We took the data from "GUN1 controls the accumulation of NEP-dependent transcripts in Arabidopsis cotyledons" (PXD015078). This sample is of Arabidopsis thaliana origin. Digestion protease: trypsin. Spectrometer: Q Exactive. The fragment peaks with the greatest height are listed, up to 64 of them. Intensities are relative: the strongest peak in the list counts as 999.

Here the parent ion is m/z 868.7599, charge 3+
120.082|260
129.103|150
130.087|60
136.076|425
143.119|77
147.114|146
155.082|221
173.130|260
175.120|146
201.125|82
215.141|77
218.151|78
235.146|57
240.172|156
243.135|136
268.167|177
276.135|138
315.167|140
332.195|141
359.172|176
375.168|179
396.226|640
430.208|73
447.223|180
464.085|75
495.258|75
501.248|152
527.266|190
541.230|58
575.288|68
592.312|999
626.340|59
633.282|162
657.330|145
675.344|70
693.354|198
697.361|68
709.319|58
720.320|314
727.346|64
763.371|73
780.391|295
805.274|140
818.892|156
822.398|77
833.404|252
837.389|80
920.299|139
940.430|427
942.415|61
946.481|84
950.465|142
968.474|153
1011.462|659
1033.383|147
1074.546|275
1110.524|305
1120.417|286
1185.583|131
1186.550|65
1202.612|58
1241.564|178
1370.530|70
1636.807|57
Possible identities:
1. LESYFQSIPGIQMVAC(+57.02)STPYNAK	very high, 98%
Modifications: carbamidomethylation on C16
Monoisotopic mass: 2603.2400 Da
Residues whose order the peaks leave open: L1-E2, S3-I8, P9-Q12
Peak labels: y_1 = 147.114, y_2 = 218.151, y_3 = 332.195, y_4 = 495.258, y_5 = 592.312, y_6 = 693.354, y_7 = 780.391, y_8 = 940.430, y_9 = 1011.462, y_10 = 1110.524, y_11 = 1241.564, y_15 = 1636.807, y_15++ = 818.892, b_2 = 243.135, b_8 = 968.474, y_1-H2O = 129.103, y_1-NH3 = 130.087, y_2-NH3 = 201.125, y_3-NH3 = 315.167, y_5-NH3 = 575.288, y_6-H2O = 675.344, y_7-NH3 = 763.371, b_7-H2O = 837.389, b_8-H2O = 950.465, a_2 = 215.141, int. PG = 155.082, int. IPG = 268.167, int. FQ = 276.135, int. PYN = 375.168, int. PGIQ = 396.226, int. PGIQM = 527.266, int. PGIQMV = 626.340, immonium F = 120.082, immonium Y = 136.076